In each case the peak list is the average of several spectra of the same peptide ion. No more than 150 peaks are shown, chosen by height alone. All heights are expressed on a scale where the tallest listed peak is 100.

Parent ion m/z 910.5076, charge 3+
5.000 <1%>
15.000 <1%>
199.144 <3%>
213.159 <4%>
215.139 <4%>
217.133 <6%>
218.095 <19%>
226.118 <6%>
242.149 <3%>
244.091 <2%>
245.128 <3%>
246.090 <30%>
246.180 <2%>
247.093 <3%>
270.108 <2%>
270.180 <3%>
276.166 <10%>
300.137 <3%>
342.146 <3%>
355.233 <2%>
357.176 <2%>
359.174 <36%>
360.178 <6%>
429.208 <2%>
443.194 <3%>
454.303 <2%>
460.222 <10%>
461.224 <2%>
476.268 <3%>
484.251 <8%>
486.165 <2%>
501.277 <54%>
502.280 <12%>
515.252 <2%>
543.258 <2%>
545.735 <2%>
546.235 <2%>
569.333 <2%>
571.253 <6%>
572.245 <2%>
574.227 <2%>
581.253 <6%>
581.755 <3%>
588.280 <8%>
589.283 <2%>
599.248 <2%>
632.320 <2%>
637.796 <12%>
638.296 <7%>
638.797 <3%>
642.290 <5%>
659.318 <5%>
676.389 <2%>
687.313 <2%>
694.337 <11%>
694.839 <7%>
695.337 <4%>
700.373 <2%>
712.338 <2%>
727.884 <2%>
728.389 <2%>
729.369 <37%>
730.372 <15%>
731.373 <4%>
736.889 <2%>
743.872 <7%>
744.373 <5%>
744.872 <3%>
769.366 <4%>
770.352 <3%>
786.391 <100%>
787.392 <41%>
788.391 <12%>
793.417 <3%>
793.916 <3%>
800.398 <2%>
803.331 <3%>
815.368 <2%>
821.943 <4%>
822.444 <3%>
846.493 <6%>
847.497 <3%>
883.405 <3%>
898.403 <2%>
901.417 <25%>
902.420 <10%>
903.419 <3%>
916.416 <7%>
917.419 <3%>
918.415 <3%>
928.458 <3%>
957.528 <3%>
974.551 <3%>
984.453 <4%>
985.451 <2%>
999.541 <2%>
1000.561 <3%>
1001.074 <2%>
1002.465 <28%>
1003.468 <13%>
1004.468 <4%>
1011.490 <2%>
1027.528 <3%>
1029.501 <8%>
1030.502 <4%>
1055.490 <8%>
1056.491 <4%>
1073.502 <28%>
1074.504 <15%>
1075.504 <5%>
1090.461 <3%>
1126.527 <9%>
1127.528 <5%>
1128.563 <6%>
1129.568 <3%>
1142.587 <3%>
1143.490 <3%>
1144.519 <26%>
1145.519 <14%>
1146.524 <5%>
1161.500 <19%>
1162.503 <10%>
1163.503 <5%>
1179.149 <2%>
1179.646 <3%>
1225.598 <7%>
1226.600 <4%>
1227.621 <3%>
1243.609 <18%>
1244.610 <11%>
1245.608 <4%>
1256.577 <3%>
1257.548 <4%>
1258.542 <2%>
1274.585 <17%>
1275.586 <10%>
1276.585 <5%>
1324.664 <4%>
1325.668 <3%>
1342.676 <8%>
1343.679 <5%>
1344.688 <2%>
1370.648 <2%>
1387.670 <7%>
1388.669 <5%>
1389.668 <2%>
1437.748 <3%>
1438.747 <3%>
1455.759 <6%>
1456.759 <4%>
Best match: PFKLEDVREALSSIGIQGLTVTEVK
ID confidence: very likely
Modified residues: none
Cleavages seen: 10 of 24
Protein: Nitrogen regulatory protein GlnK (glnK, P0AC55)
Residues: 10-34
Taxon: Escherichia coli
Residues whose order the peaks leave open: P1-F2, L4-D6, V7-S13, I14-G15, G18-L19, T20-V21, T22-E23, V24-K25
What each peak is: y2 246.180, y4 476.268, y6 676.389, y8 846.493, y9 974.551, y19(2+) 1000.561, y22(2+) 1179.149, b2 245.128, b13(2+) 736.889, b15(2+) 821.943, y9-NH3 957.528, b6-NH3(2+) 357.176, b13-NH3 1455.759, b13-H2O(2+) 727.884, a2 217.133, b13-H2O(2+) isotope 728.389, b15(2+) isotope 822.444, y8 isotope 847.497, y19(2+) isotope 1001.074, y22(2+) isotope 1179.646, b13-NH3 isotope 1456.759

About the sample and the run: The analysed material came from Escherichia coli. Precursors were fragmented using HCD.